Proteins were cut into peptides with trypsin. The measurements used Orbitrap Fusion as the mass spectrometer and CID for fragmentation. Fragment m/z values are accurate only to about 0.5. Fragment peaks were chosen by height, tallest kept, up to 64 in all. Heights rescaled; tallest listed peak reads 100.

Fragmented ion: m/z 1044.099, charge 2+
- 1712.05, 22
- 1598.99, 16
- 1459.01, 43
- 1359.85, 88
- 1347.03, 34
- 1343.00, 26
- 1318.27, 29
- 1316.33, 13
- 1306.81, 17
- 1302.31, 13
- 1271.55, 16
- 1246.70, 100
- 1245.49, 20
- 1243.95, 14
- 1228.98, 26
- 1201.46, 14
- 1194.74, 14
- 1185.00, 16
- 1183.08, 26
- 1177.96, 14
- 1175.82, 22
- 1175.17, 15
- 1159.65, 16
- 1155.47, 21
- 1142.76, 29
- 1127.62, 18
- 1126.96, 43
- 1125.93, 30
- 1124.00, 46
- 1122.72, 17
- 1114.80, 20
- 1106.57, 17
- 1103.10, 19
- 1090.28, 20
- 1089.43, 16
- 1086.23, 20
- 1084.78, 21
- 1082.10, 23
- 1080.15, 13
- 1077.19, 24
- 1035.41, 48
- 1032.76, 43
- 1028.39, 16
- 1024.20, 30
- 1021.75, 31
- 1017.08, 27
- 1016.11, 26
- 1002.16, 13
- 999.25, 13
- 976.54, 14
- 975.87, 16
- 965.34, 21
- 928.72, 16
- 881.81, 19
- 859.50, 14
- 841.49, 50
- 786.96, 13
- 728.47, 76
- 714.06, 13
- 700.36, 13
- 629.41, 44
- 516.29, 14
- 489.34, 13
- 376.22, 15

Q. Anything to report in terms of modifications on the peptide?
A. Yes, report a TMT 6/10/11-plex tag on the N-terminus and a TMT 6/10/11-plex tag on K14.

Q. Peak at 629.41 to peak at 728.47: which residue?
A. Gap of 99.06 observed, consistent with residue mass 99.07 for valine (V).

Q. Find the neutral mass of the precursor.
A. 2086.183 Da, i.e. (m/z − 1.00728) × 2.

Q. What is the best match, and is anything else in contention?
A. (+229.16)-TANLVISNWNQQIK(+229.16)
Assignment confidence: 0.99

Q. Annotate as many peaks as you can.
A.
376.22,y1
489.34,y2
859.50,y5
1159.65,y7
1246.70,y8
1359.85,y9
1459.01,y10
516.29,b3
629.41,b4
728.47,b5
841.49,b6
928.72,b7
1598.99,b12
1712.05,b13
1142.76,y7-NH3
1035.41,p-H2O++